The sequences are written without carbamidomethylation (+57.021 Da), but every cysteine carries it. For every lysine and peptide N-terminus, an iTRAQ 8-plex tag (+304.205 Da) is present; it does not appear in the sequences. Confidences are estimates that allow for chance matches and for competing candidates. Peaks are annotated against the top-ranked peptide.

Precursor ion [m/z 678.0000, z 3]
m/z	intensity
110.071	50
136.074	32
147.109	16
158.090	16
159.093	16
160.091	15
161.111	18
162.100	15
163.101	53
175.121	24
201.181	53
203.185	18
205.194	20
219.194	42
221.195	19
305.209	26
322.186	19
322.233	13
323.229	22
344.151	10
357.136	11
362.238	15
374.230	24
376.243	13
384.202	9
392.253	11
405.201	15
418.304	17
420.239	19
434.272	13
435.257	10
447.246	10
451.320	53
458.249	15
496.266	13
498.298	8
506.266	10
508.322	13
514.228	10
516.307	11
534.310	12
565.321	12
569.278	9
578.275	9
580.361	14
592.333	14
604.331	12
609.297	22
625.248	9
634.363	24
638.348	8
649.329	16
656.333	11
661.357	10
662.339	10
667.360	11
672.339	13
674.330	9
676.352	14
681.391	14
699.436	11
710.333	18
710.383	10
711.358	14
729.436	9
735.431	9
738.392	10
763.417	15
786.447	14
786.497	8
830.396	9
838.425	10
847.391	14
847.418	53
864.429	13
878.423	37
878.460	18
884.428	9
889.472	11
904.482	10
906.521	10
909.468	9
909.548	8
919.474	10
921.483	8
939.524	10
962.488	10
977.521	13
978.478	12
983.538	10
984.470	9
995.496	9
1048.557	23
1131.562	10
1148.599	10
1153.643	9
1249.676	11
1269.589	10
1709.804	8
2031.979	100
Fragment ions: imm(H) 110.07, y1-NH3 158.09, y1 175.12, y2 322.19, b1 392.25, y10-NH3++ 569.28, y5 609.30, b3 634.36, prec-NH3+++ 672.34, y6 710.33, b4 763.42, y7-NH3 830.40, y7 847.42, b6 977.52, y8 984.47, b7 1048.56, y11 1269.59
Ranking:
1. SLEEDVAHHTTGEFR	99%
Monoisotopic mass: 2030.9964 Da
Matched intensity: 20%

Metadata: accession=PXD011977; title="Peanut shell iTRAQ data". The sample derives from Arachis hypogaea. Proteins were proteolysed with trypsin. The peptides were measured on TripleTOF 5600.